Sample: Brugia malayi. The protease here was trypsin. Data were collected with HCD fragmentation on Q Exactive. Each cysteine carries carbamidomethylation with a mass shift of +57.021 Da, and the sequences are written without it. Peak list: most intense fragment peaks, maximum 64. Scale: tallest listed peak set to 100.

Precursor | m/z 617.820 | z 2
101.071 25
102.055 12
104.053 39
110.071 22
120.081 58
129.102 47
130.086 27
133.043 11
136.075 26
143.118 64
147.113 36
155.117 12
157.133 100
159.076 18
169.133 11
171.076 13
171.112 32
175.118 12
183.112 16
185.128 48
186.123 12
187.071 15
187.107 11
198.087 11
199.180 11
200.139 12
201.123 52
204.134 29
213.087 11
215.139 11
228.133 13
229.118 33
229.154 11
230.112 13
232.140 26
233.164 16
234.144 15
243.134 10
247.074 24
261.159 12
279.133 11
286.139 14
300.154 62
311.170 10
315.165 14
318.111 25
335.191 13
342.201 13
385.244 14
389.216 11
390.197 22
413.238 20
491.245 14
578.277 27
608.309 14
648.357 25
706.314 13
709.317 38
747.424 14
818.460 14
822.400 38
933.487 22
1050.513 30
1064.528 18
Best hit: AVMDAVVDVTSK [confident, 99%]
Chemical formula: C52H91N13O19S; Monoisotopic mass: 1233.6275 Da; Explained intensity: 29%; Bonds covered: 8 of 11; Protein's organism: Brugia malayi; Order not fixed by the main ion series: A1-V2, V7-V9
Fragment matches: y1 at 147.113, y2 at 234.144, y3 at 335.191, y6 at 648.357, y7 at 747.424, y8 at 818.460, y9 at 933.487, y10 at 1064.528, b2 at 171.112, y1-H2O at 129.102, y1-NH3 at 130.086, a2 at 143.118, int DAV at 286.139, int MDA at 318.111, int VVDV at 413.238, imm(M) at 104.053